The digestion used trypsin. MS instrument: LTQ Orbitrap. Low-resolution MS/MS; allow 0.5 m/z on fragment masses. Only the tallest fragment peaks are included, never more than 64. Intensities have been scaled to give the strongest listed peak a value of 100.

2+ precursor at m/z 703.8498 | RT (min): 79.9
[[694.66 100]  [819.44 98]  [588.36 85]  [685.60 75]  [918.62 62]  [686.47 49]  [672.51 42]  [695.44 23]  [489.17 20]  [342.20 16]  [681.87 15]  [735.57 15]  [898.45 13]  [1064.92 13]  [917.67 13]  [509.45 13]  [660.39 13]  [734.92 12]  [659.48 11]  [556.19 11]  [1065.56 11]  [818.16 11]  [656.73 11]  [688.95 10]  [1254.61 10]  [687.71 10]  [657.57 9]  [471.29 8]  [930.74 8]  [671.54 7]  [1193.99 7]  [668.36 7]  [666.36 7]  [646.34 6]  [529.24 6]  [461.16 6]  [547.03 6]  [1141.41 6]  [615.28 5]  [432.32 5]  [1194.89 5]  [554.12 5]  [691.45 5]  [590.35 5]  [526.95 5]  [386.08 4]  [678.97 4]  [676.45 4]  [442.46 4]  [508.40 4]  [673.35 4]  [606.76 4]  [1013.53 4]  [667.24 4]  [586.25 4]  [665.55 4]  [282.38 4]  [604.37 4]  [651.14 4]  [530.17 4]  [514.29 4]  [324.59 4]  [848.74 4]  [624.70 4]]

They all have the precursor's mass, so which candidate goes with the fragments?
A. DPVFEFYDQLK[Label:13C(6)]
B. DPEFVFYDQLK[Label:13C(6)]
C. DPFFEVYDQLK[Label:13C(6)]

B. The matched b and y ions number 11 for A, 15 for B and 10 for C.

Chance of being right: 99%
Peak identities:
342.20,b3
461.16,a4
471.29,b4-H2O
489.17,b4
509.45,y4
588.36,b5
672.51,y5
673.35,y5 M+1
694.66,prec-H2O^2
735.57,b6
819.44,y6
898.45,b7
918.62,y7
1013.53,b8
1065.56,y8
1141.41,b9
1254.61,b10